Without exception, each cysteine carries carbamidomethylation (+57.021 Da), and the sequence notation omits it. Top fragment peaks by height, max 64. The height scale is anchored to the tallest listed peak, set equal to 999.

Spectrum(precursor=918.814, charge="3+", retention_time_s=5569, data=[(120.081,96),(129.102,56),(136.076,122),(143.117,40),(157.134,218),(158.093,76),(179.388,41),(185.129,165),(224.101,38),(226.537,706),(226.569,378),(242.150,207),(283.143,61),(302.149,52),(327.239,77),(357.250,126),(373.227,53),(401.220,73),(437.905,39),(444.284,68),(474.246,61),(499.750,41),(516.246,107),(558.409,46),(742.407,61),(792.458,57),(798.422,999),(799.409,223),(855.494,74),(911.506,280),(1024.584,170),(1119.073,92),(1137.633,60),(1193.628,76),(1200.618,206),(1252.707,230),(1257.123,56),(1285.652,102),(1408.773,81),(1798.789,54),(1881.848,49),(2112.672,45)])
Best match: ALGLYANIRPCNFASDSLLAYSPLK
Probability: 90%
PTMs: only the fixed ones; Formula: C125H196N32O36S; Share of listed intensity explained: 27%; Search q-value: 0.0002
Identified fragments: 157.134 a2; 242.150 b3; 1200.618 y21++; 185.129 b2; 357.250 y3; 136.076 Y immonium; 1285.652 y23++; 120.081 F immonium; 1119.073 y20++; 1193.628 y11; 444.284 y4; 1257.123 y22++; 129.102 y1-H2O

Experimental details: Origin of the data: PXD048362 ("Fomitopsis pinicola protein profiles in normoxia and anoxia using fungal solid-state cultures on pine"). The sample comes from Fomitopsis pinicola. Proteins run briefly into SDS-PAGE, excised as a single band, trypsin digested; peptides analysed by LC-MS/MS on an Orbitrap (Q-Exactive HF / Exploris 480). Proteins were digested with trypsin. The instrument was Orbitrap Exploris 480.